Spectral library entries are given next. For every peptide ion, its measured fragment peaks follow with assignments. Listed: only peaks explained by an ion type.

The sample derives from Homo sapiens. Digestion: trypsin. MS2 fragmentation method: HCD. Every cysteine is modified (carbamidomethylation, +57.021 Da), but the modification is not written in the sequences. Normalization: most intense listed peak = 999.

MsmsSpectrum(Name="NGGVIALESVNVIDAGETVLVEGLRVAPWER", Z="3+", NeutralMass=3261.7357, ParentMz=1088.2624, mz_values=np.array([172.073, 175.120, 185.130, 214.120, 229.095, 300.169, 311.138, 327.204, 328.164, 424.223, 441.251, 484.293, 494.277, 495.259, 512.287, 542.309, 587.300, 608.344, 625.372, 737.391, 754.416, 812.969, 823.440, 824.425, 841.446, 906.006, 922.503, 941.521, 999.038, 1055.579, 1105.112, 1153.625, 1162.134, 1211.677, 1246.178, 1246.680, 1255.191, 1310.701, 1319.708, 1367.743, 1376.248, 1402.763, 1411.767, 1468.312]), intensity_values=np.array([219, 76, 27, 61, 757, 209, 111, 40, 849, 124, 176, 97, 70, 309, 199, 46, 49, 125, 69, 97, 72, 61, 51, 25, 58, 98, 59, 726, 282, 522, 245, 96, 820, 414, 25, 74, 942, 85, 942, 44, 725, 39, 999, 522]), assignment=["b2", "y1", "int. IA", "int. VN", "b3", "a4", "b4-NH3", "int. NVI", "b4", "b5-NH3", "b5", "a6", "b6-H2O", "b6-NH3", "b6", "y9²⁺", "y4", "b7-NH3", "b7", "b8-NH3", "b8", "y14²⁺", "b9-H2O", "b9-NH3", "b9", "y16²⁺", "b10-H2O", "y17²⁺", "y18²⁺", "y19²⁺", "y20²⁺", "b12", "y21²⁺", "y22²⁺", "y23-H2O²⁺", "y23-NH3²⁺", "y23²⁺", "y24-H2O²⁺", "y24²⁺", "y25-NH3²⁺", "y25²⁺", "y26-H2O²⁺", "y26²⁺", "y27²⁺"])
Chance of being right: 0.99